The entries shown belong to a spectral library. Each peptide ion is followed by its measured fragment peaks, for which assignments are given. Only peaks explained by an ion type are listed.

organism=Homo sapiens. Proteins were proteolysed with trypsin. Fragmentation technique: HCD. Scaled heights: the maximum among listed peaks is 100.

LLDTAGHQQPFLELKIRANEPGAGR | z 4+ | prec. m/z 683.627
110.072 18 immonium H
120.082 10 immonium F
175.120 15 y(1)
195.090 13 GH internal
199.182 90 a(2)
217.134 16 PF-28 internal
227.176 24 b(2)
245.131 9 PF internal
266.127 17 HQ internal
342.205 12 b(3)
457.254 96 y(5)
520.788 14 y(10)^2
584.831 16 y(11)^2
641.378 37 y(12)^2
705.899 31 y(13)^2
721.067 15 y(19)^3
740.072 10 y(20)^3
762.440 36 y(14)^2
771.380 11 y(8)
797.431 16 y(22)^3
797.767 29 y(22)^3+i
835.778 31 y(23)^3
835.969 11 y(15)^2
836.109 54 y(23)^3+i
873.467 9 y(24)^3
873.808 17 y(24)^3+i
875.992 9 y(16)-17^2
884.503 100 y(16)^2
940.026 23 y(17)-17^2
948.532 25 y(17)^2
964.482 14 b(9)
1004.048 32 y(18)-17^2
1012.563 39 y(18)^2
Certainty: near certain

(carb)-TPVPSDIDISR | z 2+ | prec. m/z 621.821
145.060 1 b(1)
157.097 2 PS-28 internal
169.134 34 PV-28 internal
175.119 3 y(1)
185.092 3 PS internal
197.129 21 PV internal
224.103 26 b(2)-18
242.114 17 b(2)
262.150 1 y(2)
300.118 2 PSD internal
313.187 7 a(3)
341.182 6 b(3)
375.235 4 y(3)
451.733 46 y(8)^2
490.260 2 y(4)
501.267 3 y(9)^2
528.231 2 PSDID internal
549.793 5 y(10)^2
603.346 4 y(5)
718.374 3 y(6)
805.404 7 y(7)
884.448 2 y(8)-18
885.439 1 y(8)-17
902.458 100 y(8)
1001.527 4 y(9)
1098.578 2 y(10)
Certainty: near certain

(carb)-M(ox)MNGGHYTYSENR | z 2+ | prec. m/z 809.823
191.048 43 b(1)
272.135 5 y(2)-17
289.161 42 y(2)
322.088 5 b(2)
418.204 9 y(3)
476.125 5 b(4)-17
493.152 8 b(4)
505.235 34 y(4)
535.238 20 y(8)^2
563.748 6 y(9)^2
592.259 16 y(10)^2
623.236 9 b(6)-64
640.767 8 y(11)-17^2
649.280 29 y(11)^2
659.237 7 a(6)
668.298 34 y(5)
670.205 7 b(6)-17
687.231 17 b(6)
706.288 7 y(12)-17^2
714.800 48 y(12)^2
777.821 100 parent-64^2
786.292 5 b(7)-64
801.302 70 parent-17^2
822.296 5 a(7)
850.292 9 b(7)
932.408 75 y(7)
951.348 6 b(8)
1069.467 28 y(8)
1126.486 18 y(9)
1183.509 36 y(10)
1297.556 25 y(11)
1428.591 13 y(12)
Certainty: near certain